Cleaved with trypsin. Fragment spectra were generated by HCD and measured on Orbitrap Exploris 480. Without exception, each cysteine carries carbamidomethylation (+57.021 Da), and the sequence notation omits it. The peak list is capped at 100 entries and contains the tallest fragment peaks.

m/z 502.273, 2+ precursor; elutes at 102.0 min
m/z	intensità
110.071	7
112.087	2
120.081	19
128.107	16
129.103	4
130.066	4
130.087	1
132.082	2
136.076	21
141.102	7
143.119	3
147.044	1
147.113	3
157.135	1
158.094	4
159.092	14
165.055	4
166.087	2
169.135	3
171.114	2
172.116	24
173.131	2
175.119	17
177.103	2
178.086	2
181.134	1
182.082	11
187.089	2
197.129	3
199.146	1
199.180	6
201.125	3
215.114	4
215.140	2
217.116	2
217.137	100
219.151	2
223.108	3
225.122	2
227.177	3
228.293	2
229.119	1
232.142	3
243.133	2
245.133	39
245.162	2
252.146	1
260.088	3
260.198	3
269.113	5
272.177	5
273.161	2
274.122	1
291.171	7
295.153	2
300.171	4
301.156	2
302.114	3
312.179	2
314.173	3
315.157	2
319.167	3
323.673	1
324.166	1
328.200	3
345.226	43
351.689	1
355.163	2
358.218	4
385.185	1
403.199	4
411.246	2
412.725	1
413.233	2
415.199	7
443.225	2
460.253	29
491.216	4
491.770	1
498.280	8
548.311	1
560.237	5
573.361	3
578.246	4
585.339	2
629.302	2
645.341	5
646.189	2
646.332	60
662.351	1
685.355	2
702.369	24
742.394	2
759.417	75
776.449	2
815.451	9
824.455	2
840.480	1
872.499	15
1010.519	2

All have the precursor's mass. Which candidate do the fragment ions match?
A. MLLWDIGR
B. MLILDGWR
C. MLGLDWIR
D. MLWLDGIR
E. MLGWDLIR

MLLWDIGR, candidate A. Compare the matched b and y ions: 10 for A, 7 for B, 5 for C, 6 for D and 4 for E.

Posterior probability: 99%
Explained peaks: a2 217.137, y6 759.417, y5 646.332, y3 345.226, b2 245.133, y4 460.253, y1 175.119, y7 872.499, immonium W 159.092, int(LWD) 415.199, int(LL-CO) 199.180, int(LW-CO) 272.177, y2-NH3 215.114, y1-NH3 158.094, int(LW) 300.171, b3 358.218, y3-NH3 328.200, y2 232.142, int(IG-CO) 143.119, int(WD) 302.114, int(LL) 227.177, int(DI-CO) 201.125, y5-NH3++ 315.157, int(IG) 171.114, y6-NH3 742.394, y5-NH3 629.302, y4-NH3 443.225, immonium R-NH3 112.087, int(WD-CO) 274.122, int(DI) 229.119, y5++ 323.673